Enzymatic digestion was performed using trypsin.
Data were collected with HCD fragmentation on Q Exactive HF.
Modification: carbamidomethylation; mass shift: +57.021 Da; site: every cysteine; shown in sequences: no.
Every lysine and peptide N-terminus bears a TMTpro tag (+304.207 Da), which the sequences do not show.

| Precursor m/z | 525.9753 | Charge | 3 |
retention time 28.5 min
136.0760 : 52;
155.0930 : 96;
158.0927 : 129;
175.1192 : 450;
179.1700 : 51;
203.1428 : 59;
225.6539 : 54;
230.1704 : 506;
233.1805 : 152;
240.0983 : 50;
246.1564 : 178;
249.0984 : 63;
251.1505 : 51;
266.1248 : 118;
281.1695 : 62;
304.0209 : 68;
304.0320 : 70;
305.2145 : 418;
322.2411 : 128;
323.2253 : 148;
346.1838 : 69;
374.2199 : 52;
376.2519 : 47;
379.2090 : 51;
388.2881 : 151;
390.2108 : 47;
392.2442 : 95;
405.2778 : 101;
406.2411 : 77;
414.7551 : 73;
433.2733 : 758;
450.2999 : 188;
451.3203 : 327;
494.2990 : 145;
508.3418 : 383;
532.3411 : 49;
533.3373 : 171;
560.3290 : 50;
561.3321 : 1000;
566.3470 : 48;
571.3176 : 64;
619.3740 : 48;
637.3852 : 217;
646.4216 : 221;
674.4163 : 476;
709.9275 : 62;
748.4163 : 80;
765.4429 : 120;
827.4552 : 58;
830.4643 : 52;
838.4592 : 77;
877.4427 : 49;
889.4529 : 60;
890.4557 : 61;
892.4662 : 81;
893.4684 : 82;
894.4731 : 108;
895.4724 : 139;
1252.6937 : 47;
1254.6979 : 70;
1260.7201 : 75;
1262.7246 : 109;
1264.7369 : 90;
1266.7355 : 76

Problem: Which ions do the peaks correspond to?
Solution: 451.32 y1 +K | 508.34 y2 +G | 637.39 y3 +E | 765.44 y4 +Q | 433.27 b1 +Q | 561.33 b2 +Q | 674.42 b3 +L | 406.24 b4^2 +H | 619.37 y3-18 | 748.42 y4-17 | 374.22 y4-18^2 | 405.28 a1 | 533.34 a2 | 646.42 a3 | 251.15 internal-LH | 266.12 internal-HQ | 379.21 internal-QLH | 305.21 whole tag

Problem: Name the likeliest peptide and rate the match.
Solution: QQLHQEGK (0.99)

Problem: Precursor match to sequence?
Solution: Referenced to the computed m/z of 525.9748, the error is +0.9 ppm.

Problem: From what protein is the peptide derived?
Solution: Aflatoxin B1 aldehyde reductase member 2 (Akr7a2, Q8CG45), residues 165 to 172.